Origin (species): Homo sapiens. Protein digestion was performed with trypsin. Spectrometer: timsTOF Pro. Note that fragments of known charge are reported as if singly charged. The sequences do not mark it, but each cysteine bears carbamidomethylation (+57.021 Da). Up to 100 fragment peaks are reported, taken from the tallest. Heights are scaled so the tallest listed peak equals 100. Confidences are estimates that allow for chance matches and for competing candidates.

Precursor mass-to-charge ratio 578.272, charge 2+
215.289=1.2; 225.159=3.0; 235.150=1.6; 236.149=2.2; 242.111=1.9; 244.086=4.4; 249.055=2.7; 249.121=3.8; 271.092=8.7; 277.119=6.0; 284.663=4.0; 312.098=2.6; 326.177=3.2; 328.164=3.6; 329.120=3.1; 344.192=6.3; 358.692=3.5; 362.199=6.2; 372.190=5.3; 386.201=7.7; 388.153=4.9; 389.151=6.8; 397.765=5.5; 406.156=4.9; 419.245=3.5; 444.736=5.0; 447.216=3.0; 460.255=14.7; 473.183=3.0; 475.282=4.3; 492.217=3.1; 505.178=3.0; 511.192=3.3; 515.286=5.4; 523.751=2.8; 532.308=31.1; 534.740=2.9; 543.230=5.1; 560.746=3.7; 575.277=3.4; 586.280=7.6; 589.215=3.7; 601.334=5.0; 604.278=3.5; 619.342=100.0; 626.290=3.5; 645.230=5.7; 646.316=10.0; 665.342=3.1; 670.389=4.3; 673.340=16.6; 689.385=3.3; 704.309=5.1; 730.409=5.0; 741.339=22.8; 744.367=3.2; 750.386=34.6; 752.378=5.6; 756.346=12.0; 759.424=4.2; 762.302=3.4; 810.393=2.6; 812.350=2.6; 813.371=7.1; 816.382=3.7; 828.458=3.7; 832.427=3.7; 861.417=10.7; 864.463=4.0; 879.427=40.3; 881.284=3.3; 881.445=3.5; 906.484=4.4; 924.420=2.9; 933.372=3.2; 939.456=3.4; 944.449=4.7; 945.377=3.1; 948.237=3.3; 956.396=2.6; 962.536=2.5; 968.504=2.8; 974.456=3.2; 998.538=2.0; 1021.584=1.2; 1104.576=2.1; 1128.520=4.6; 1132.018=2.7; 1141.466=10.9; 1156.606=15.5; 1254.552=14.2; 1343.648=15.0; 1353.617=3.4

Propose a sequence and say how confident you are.
EFEMSGLQSK (almost certain)

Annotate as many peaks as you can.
[(249.121, "a2"), (277.119, "b2"), (344.192, "y3-18"), (362.199, "y3"), (386.201, "SGLQ internal"), (388.153, "b3-18"), (406.156, "b3"), (475.282, "y4"), (515.286, "y5-17"), (532.308, "y5"), (601.334, "y6-18"), (619.342, "y6"), (750.386, "y7"), (861.417, "y8-18"), (879.427, "y8")]

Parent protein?
Myosin-1 (MYH1, P12882), residues 1088 to 1097.

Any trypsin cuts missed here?
None were missed.

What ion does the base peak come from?
The ion observed at m/z 619.342 is y6. It represents the last 6 residues (SGLQSK), charge 1+.

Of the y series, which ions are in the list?
y3, y4, y5, y6, y7 and y8.